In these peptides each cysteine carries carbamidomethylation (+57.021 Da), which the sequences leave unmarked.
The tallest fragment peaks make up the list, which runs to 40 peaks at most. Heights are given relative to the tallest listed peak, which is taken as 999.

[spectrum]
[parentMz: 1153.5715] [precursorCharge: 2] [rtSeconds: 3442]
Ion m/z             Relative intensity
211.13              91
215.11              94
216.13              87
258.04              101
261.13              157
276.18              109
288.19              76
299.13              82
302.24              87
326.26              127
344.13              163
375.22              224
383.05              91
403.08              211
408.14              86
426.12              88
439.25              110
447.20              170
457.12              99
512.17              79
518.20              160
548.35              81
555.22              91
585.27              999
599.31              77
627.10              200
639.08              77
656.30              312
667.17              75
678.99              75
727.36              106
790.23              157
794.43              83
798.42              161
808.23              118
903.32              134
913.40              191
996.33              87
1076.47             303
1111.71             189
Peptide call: EVSQQLGQVLIDSDFEAWGGK [probable, 90%]
Molecular formula: C102H156N26O35 | Monoisotopic mass: 2305.1226 Da | Explained intensity: 18% | Bond coverage: 5 of 20 | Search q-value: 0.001 | Protein: Stage II sporulation protein B (spoIIB, P37575) | Species: Bacillus subtilis | Measured neutral mass: 2305.128 Da
Labelled peaks: 211.13 = b2-H2O; 261.13 = y3; 288.19 = a3; 426.12 = b4-H2O; 447.20 = y4; 518.20 = y5; 555.22 = b5-NH3; 667.17 = b6-H2O; 794.43 = y7; 996.33 = y9

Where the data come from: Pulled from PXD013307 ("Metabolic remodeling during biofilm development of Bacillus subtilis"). Origin (species): Bacillus subtilis subsp. subtilis NCIB 3610 = ATCC 6051 = DSM 10. Recorded for this sample: strain: NCIB 3610; material: pellicle biofilm cells; time: 28 h. Proteins were cut into peptides with trypsin. The spectra were recorded with HCD fragmentation. Low-resolution MS/MS; allow 0.5 m/z on fragment masses.